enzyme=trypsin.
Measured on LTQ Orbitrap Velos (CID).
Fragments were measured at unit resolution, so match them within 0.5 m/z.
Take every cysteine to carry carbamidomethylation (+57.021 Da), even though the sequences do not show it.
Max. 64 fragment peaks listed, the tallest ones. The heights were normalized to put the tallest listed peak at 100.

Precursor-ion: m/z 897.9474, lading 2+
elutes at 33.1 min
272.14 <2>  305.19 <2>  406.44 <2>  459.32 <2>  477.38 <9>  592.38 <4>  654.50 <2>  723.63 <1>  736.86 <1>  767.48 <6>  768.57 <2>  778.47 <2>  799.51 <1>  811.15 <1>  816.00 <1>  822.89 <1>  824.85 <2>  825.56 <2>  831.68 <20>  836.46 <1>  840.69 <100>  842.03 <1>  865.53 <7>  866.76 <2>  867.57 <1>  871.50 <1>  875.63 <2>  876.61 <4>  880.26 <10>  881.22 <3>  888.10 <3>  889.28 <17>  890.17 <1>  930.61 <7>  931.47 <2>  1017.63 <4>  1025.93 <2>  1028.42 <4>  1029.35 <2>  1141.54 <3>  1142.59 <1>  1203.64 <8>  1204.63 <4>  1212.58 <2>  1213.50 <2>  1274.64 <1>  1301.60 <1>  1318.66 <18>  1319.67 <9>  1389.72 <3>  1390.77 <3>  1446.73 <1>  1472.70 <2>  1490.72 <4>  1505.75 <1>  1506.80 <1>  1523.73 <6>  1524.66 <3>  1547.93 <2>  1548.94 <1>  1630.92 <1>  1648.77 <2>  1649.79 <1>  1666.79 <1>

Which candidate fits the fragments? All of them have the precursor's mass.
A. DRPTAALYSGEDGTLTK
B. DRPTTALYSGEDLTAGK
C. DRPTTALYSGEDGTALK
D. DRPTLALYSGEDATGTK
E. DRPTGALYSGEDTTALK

Choice D, DRPTLALYSGEDATGTK. Ion matches (b and y): 8 for A, 6 for B, 7 for C, 23 for D and 6 for E.

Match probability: 99%
Ion assignments: y(3) = 305.19, y(4) = 406.44, y(5) = 477.38, y(6) = 592.38, b(7) = 767.48, b(7) M+1 = 768.57, y(8) = 778.47, y(16)-H2O++ = 831.68, y(16)++ = 840.69, y(9) = 865.53, parent-H2O++ = 889.28, b(8) = 930.61, b(8) M+1 = 931.47, b(9) = 1017.63, y(10) = 1028.42, y(10) M+1 = 1029.35, y(11) = 1141.54, y(11) M+1 = 1142.59, b(11) = 1203.64, b(11) M+1 = 1204.63, b(12) = 1318.66, b(12) M+1 = 1319.67, b(13) = 1389.72, b(14) = 1490.72, y(15) = 1523.73, y(15) M+1 = 1524.66, b(15) = 1547.93, b(15) M+1 = 1548.94, b(16) = 1648.77, b(16) M+1 = 1649.79